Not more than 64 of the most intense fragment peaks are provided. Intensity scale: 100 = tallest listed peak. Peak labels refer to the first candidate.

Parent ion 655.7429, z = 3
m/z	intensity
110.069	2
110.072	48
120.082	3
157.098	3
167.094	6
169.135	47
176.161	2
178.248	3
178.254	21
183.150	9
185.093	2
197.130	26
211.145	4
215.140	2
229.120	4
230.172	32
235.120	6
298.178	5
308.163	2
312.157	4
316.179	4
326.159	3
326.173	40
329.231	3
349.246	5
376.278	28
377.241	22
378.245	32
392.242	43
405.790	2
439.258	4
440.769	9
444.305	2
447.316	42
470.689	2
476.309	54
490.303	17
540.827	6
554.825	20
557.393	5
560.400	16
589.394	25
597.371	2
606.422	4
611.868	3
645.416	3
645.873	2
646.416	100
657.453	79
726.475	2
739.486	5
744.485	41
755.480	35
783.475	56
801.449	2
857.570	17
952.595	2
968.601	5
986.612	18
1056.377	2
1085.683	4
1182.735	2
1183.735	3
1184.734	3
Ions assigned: 376.278: y1+; 447.316: y2+; 560.400: y3+; 657.453: y4+; 329.231: y4++; 744.485: y5+; 857.570: y6+; 986.612: y7+; 1085.683: y8+; 1182.735: y9+; 377.241: b1+; 476.309: b2+; 589.394: b3+; 646.416: b4+; 783.475: b5+; 392.242: b5++; 440.769: b6++; 490.303: b7++; 554.825: b8++; 726.475: y5-H2O+; 968.601: y7-H2O+; 645.873: b10-H2O++; 349.246: a1+; 755.480: a5+; 157.098: SP-CO internal; 169.135: PV-CO internal; 183.150: PL-CO internal; 185.093: SP internal; 197.130: PV internal; 211.145: PL internal; 229.120: VE internal; 235.120: HP internal; 298.178: ISP internal; 308.163: PVE-H2O internal; 326.173: PVE internal; 439.258: PVEI internal; 110.072: immonium H; 120.082: immonium F; 230.172: intact tag; 1183.735: y9+ isotope; 1184.734: y9+ 2nd isotope
Candidates:
1. (tmt)-FVIGHPVEISPLAK(tmt): 0.99
Modifications: a TMT 6/10/11-plex tag on the N-terminus and a TMT 6/10/11-plex tag on K14; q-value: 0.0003; Taxon: Desulfitobacterium hafniense

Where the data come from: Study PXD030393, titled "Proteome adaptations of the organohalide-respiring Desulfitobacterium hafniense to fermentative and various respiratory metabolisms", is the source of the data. The sample under study is from Desulfitobacterium hafniense DCB-2. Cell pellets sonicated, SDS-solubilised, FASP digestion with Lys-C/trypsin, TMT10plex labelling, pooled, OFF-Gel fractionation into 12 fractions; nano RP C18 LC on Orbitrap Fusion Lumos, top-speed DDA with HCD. Experimental condition: strain: DCB-2; material: cells; extract: OFF-Gel peptide fraction; fraction: 09. Protease for the digest: trypsin. Mass spectrometer: Orbitrap Fusion Lumos. Fragmentation method: HCD.